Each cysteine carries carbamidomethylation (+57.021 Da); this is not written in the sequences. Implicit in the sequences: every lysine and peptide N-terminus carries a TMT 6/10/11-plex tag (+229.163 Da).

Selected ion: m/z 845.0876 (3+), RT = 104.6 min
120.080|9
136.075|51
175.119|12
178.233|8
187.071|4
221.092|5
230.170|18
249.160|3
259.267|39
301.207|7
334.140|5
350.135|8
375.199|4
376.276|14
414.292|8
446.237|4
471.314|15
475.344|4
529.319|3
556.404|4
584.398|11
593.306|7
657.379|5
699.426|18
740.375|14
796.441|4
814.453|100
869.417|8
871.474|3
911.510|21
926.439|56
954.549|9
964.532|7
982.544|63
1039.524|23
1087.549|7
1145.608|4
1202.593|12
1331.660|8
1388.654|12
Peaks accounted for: b6 814.453 | b8 982.544 | y8 926.439 | immonium Y 136.075 | y9 1039.524 | b7 911.510 | whole tag 230.170 | b5 699.426 | b3 471.314 | y6 740.375 | y1 175.119 | y10 1202.593 | y12 1388.654 | b4 584.398 | immonium F 120.080 | a8 954.549 | b11 1331.660 | b2 414.292 | y7 869.417 | YGE internal 350.135 | b8-H2O 964.532 | y5 593.306 | b1 301.207 | GEF internal 334.140 | YG internal 221.092 | y4 446.237 | GE internal 187.071 | b9 1145.608 | y3 375.199 | a4 556.404 | b6-H2O 796.441
Match: ALGIDDPAYGEYLGEFFAAER, 99%
Mods: only the fixed ones; Calculated mass: 2532.2376 Da; Bonds covered: 18 of 20; Protein: Phosphoserine phosphatase (serB, P94512); Protein's organism: Bacillus subtilis; Residues the ladder does not order: G10-E11, A19-E20

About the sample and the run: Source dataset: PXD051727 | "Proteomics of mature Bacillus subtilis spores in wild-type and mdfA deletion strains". The specimen is from Bacillus subtilis PY79. Conditions of this sample: strain: PY79; material: mature spores; extract: high pH reversed-phase peptide fraction; fraction: 3. Protein cleavage by trypsin. MS/MS acquired on Orbitrap Fusion.